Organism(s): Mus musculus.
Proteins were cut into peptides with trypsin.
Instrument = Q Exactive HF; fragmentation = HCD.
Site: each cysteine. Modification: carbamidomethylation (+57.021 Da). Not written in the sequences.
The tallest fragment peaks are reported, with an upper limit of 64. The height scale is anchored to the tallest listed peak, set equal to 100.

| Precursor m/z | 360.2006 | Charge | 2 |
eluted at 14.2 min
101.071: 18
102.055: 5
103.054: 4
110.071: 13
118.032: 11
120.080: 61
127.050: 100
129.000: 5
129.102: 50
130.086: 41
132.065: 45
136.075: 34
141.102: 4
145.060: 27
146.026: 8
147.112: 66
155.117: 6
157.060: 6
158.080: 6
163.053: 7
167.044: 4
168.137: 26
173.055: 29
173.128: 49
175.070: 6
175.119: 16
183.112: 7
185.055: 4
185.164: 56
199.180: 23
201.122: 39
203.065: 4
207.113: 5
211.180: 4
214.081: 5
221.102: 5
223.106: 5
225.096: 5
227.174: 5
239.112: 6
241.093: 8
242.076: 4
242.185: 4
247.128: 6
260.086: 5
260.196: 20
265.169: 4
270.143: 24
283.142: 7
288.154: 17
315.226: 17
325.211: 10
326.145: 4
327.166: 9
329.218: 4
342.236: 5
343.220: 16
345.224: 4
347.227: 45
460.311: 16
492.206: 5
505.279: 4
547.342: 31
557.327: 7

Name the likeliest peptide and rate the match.
GDSLSLK 0.98

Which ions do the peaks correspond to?
129.102 -> y1-H2O | 130.086 -> y1-NH3 | 145.060 -> a2 | 147.112 -> y1 | 173.055 -> b2 | 242.076 -> b3-H2O | 242.185 -> y2-H2O | 260.086 -> b3 | 260.196 -> y2 | 265.169 -> y5-H2O++ | 270.143 -> SLS-H2O internal | 288.154 -> SLS internal | 329.218 -> y3-H2O | 347.227 -> y3 | 460.311 -> y4 | 547.342 -> y5

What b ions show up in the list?
b2 and b3.

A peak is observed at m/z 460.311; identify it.
Peak at m/z 460.311, assigned y4: the last 4 residues (LSLK), charge 1+.